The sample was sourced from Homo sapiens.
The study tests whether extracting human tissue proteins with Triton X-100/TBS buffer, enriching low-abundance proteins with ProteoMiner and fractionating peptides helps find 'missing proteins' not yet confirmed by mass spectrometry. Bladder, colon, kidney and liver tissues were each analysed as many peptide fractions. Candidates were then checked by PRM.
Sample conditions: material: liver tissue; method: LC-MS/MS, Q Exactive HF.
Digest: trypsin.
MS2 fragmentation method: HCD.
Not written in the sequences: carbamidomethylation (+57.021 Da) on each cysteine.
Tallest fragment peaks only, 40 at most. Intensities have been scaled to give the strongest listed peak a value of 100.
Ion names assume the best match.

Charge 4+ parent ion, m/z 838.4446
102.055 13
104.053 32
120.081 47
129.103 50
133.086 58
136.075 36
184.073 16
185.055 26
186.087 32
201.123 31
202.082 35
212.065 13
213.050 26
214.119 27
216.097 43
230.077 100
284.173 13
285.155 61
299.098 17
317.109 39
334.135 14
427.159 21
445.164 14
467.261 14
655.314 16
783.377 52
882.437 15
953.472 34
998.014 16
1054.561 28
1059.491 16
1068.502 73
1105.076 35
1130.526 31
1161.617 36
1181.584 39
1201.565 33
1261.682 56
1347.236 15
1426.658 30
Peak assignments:
ion	m/z
imm(E)	102.055
imm(M)	104.053
y1-H2O	129.103
internal NA	186.087
internal VT	201.123
a2	202.082
b2-H2O	212.065
b2-NH3	213.050
internal VN	214.119
internal SQ	216.097
b2	230.077
y2	284.173
internal VNA	285.155
b3-H2O	299.098
b3	317.109
b4-H2O	427.159
b4	445.164
y5	655.314
y6	783.377
y7	882.437
y8	953.472
y17^2	998.014
y18^2	1054.561
y9	1068.502
y19^2	1105.076
y20^2	1161.617
y10	1181.584
y22^2	1261.682
y12	1426.658
Match: DNSQVNAVTVLTLLDKLVNMLDAVQENQHK as its M+1 isotope 90%
Modifications: none | Molecular formula: C143H241N41O49S | Matched intensity: 76% | Protein match: Caveolae-associated protein 2 (CAVIN2, O95810) | Position in protein: 49-78 | Organism: Homo sapiens | Measured neutral mass: 3349.749 Da (M+1 peak)